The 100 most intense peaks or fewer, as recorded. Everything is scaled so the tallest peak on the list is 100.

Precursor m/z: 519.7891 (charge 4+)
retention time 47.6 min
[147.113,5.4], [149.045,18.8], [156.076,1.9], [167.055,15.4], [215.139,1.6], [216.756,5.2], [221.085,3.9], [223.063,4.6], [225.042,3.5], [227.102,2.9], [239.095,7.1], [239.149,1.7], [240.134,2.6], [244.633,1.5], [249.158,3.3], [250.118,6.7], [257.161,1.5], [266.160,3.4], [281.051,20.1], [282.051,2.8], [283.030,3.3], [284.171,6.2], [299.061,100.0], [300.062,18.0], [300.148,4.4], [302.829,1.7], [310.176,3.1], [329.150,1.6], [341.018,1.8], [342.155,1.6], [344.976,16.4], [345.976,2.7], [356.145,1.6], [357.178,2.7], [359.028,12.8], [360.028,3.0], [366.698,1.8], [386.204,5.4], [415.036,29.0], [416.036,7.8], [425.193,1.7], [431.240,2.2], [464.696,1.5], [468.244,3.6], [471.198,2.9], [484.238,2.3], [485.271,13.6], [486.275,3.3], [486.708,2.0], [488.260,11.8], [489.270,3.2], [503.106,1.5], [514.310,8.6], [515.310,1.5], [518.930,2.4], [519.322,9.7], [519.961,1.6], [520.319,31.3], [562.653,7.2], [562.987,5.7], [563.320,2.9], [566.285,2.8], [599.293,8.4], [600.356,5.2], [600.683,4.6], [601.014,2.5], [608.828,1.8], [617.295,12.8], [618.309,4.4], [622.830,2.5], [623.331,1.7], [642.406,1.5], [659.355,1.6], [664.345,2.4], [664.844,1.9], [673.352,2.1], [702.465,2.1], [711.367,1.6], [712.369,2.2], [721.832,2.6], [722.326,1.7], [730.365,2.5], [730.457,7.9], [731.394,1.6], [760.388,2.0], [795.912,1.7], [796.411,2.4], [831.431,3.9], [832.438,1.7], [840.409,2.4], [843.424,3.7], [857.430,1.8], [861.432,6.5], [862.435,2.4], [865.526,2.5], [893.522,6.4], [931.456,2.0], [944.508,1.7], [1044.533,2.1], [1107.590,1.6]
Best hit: NYIFLRNAAEELKPRNK
Confidence: 0.90
Mods: none
Molecular formula: C93H150N28O26
Precursor mass error: -0.2 ppm
Explained intensity: 10%
Bond coverage: 5 of 16
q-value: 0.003
From protein: mRNA export factor (Rae1, Q8C570)
Species: Mus musculus
Precursor neutral mass: 2075.127 Da
Order taken from the database: N1-Y2, F4-L12, P14-N16
Fragment matches:
147.11,y1
250.12,a2
488.26,b8-NH3(2+)
514.31,y4
515.31,y4+i
562.65,y14(3+)
562.99,y14(3+)+i
563.32,y14(3+)+2i
600.36,y15(3+)
642.41,y5
Further peaks fit a co-eluting peptide: KQEVPEEKYLTLEGFHK/4 at m/z 519.53, with b2 257.16, y2 284.17, b3 386.20, y3 431.24, b4 485.27, b6 711.37, y7 831.43, b7 840.41, y9 1107.59

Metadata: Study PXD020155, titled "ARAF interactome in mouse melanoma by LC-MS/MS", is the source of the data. Organism of origin: Mus musculus. Experimental condition: strain: NRAS-mutated mouse melanoma cells; material: cultured melanoma cells; medium: HAM F-12 with 10% fetal bovine serum; extract: anti-ARAF immunoprecipitation, on-bead tryptic digest. Digestion enzyme: trypsin. Peptides were fragmented with HCD and the spectra were recorded on Q Exactive HF-X.